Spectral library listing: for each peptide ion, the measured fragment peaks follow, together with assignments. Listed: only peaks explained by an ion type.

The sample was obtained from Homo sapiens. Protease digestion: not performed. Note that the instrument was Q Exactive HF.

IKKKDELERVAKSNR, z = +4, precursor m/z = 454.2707
mz:175.119, rel_int:6, ion:y1
mz:225.160, rel_int:2, ion:b2-NH3
mz:242.186, rel_int:7, ion:b2
mz:376.194, rel_int:8, ion:y3
mz:385.292, rel_int:2, ion:internal KKK
mz:480.272, rel_int:6, ion:y8^2
mz:500.318, rel_int:3, ion:internal KKKD
mz:504.289, rel_int:3, ion:y4
mz:536.812, rel_int:4, ion:y9^2
mz:562.324, rel_int:6, ion:b9-NH3^2
mz:650.340, rel_int:2, ion:y11-NH3^2
mz:742.438, rel_int:3, ion:b6
mz:842.476, rel_int:4, ion:y14-NH3^2
mz:1201.660, rel_int:15, ion:y10
mz:1316.685, rel_int:25, ion:y11
mz:1444.786, rel_int:46, ion:y12
mz:1572.877, rel_int:60, ion:y13
mz:1700.975, rel_int:57, ion:y14
mz:1814.067, rel_int:100, ion:prec
Assignment confidence: near certain

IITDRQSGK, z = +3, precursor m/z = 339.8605
mz:74.061, rel_int:5, ion:y1^2
mz:84.045, rel_int:5, ion:imm. Q-NH3
mz:84.081, rel_int:24, ion:imm. K-NH3
mz:86.097, rel_int:100, ion:imm. L/I
mz:129.102, rel_int:22, ion:y1-H2O
mz:130.086, rel_int:8, ion:y1-NH3
mz:147.113, rel_int:6, ion:y1
mz:186.124, rel_int:2, ion:y2-H2O
mz:199.181, rel_int:18, ion:a2
mz:204.134, rel_int:3, ion:y2
mz:373.183, rel_int:2, ion:internal TDR
mz:452.745, rel_int:3, ion:y8^2
mz:690.353, rel_int:5, ion:y6
mz:773.388, rel_int:2, ion:y7-H2O
mz:791.398, rel_int:15, ion:y7
Assignment confidence: near certain

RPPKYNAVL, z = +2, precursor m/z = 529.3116
mz:84.082, rel_int:79, ion:imm. K-NH3
mz:86.097, rel_int:100, ion:imm. L/I
mz:87.056, rel_int:16, ion:imm. N
mz:132.102, rel_int:34, ion:y1
mz:136.076, rel_int:76, ion:imm. Y
mz:231.170, rel_int:19, ion:y2
mz:254.162, rel_int:21, ion:b2
mz:285.156, rel_int:14, ion:internal NAV
mz:351.213, rel_int:18, ion:b3
mz:642.370, rel_int:20, ion:b5
mz:756.414, rel_int:26, ion:b6
mz:827.454, rel_int:23, ion:b7
Assignment confidence: near certain